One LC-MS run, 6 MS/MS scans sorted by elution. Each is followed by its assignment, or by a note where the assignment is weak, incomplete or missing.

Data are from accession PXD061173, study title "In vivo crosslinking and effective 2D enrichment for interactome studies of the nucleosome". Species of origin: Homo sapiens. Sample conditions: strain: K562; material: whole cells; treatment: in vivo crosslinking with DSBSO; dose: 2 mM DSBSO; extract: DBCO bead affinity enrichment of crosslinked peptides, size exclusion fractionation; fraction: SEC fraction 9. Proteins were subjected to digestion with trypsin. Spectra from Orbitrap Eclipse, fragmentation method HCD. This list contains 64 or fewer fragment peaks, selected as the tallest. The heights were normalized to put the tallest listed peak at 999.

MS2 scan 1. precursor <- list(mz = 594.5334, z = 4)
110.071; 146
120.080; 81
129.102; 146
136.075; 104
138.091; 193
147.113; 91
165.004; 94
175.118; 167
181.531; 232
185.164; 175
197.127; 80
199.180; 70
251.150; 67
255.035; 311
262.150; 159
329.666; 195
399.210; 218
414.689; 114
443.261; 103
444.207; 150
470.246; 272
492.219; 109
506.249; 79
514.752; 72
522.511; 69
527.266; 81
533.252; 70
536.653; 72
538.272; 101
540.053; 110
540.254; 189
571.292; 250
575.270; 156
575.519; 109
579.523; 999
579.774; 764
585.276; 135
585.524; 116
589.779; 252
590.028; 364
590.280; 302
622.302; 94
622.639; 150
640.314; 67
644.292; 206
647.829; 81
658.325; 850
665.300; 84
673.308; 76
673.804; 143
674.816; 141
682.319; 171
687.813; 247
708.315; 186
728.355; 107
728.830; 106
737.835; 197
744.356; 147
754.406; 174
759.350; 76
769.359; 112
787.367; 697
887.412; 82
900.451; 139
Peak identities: none
Candidate sequences: none found
Precursor neutral mass: 2374.104 Da

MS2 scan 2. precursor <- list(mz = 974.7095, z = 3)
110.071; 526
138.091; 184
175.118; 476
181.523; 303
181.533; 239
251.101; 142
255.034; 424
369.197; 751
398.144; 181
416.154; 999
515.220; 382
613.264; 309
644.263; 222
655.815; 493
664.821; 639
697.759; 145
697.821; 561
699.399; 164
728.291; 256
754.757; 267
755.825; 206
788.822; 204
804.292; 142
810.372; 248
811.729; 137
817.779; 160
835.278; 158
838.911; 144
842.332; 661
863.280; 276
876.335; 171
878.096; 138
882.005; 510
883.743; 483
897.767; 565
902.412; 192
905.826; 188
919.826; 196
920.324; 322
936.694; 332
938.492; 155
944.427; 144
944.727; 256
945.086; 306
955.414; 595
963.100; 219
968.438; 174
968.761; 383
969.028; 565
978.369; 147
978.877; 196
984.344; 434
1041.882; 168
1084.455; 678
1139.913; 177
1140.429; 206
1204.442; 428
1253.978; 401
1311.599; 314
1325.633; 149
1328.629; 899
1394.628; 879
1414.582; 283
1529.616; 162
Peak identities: 175.118 y1; 369.197 y3; 613.264 y5; 728.291 y6; 842.332 y7; 955.414 y8; 1084.455 y9; 1414.582 y12; 1529.616 y13; 978.369 y16^2; 1139.913 y18^2; 1204.442 y19^2; 1253.978 y20^2; 882.005 y21^3; 416.154 b3; 515.220 b4; 644.263 b5; 804.292 b6; 754.757 b11^2; 863.280 b13^2; 919.826 b14^2; 984.344 b15^2; 398.144 b3-18; 251.101 a2; 969.028 precursor-17^3; 110.071 imm H; 920.324 b14^2+i; 978.877 y16^2+i
Candidate sequences:
* DYHVEC[Carbamidomethyl]YHC[Carbamidomethyl]EDC[Carbamidomethyl]GLELNDEDGHR (confidence 0.99)
PTMs: carbamidomethylation on C6, carbamidomethylation on C9 and carbamidomethylation on C12 | From protein: LIM domain-containing protein 1 (LIMD1, Q9UGP4) | Precursor neutral mass: 2921.107 Da

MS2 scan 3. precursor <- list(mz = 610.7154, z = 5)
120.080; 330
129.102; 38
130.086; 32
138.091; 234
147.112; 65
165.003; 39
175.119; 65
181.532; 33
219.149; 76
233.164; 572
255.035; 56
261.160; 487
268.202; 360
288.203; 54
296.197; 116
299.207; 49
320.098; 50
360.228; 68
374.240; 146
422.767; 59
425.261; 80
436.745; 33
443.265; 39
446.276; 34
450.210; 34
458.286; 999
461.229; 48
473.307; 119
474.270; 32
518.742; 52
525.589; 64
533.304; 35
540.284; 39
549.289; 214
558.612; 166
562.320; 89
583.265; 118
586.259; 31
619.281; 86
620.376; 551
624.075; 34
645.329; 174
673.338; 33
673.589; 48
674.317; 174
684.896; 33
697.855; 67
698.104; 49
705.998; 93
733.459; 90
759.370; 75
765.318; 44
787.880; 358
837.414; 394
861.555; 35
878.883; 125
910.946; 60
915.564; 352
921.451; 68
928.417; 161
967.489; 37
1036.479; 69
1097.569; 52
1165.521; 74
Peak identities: none
Candidate sequences: unassigned
Precursor neutral mass: 3048.541 Da

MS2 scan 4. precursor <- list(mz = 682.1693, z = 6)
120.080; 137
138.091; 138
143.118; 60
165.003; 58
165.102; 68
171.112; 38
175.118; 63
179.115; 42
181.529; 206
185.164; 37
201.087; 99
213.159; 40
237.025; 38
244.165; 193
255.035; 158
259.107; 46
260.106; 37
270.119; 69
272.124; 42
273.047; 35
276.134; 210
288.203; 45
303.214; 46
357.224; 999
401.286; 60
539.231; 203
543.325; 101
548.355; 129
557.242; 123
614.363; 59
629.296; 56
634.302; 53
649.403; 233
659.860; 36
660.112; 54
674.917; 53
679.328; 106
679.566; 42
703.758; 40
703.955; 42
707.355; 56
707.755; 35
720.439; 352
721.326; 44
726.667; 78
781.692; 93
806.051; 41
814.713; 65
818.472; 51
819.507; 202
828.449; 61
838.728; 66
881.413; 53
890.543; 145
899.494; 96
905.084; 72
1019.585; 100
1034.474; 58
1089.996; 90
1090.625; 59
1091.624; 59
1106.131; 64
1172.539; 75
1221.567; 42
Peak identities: none
Candidate sequences: no reliable match
Precursor neutral mass: 4086.972 Da

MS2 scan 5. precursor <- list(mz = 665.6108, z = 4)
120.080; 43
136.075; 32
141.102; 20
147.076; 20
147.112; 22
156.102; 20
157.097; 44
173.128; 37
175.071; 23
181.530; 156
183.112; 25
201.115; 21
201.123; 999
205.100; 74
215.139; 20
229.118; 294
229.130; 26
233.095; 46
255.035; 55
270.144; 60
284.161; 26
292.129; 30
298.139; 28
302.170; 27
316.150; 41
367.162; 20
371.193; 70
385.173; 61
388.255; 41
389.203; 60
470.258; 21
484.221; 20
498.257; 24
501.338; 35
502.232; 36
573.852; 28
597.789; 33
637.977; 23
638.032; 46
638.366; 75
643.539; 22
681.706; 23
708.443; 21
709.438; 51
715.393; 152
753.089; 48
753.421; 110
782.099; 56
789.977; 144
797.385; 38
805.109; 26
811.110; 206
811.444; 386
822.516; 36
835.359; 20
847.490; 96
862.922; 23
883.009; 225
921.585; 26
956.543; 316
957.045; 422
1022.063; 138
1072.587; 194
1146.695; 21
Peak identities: 147.112 y1; 388.255 y4; 501.338 y5; 709.438 y7; 822.516 y8; 921.585 y9; 1146.695 y11; 573.852 y11^2; 708.443 y13^2; 789.977 y14^2; 847.490 y15^2; 883.009 y16^2; 956.543 y17^2; 638.032 y17^3; 1022.063 y18^2; 681.706 y18^3; 1072.587 y19^2; 715.393 y19^3; 753.089 y20^3; 782.099 y21^3; 811.110 y22^3; 229.118 b2; 316.150 b3; 298.139 b3-18; 385.173 b4-18; 498.257 b5-18; 797.385 b14-17^2; 201.123 a2; 147.076 int. SS-28; 175.071 int. SS; 205.100 int. TM-28; 215.139 int. IT; 233.095 int. TM; 284.161 int. SIT-18; 302.170 int. SIT; 389.203 int. SSIT; 120.080 imm F; 136.075 imm Y; 638.366 y17^3+i; 753.421 y20^3+i; 811.444 y22^3+i; 957.045 y17^2+i
Candidate sequences:
* DISSITMFADYRLPQVLAHLGALK (confidence 0.99)
PTMs: none | From protein: Queuosine 5'-phosphate N-glycosylase/hydrolase (QNG1, Q5T6V5) | Precursor neutral mass: 2658.414 Da

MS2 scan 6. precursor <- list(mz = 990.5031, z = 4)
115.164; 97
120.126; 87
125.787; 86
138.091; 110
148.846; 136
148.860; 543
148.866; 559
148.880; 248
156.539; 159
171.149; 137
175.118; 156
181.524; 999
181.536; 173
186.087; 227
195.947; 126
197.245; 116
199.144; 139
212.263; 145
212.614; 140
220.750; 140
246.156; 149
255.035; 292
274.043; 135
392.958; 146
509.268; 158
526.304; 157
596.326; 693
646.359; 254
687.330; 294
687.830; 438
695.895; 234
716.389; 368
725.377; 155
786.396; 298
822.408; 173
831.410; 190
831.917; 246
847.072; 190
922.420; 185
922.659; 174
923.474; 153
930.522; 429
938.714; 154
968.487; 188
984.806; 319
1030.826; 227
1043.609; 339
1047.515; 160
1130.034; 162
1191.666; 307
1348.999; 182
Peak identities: none
Candidate sequences: no reliable match
Precursor neutral mass: 3957.983 Da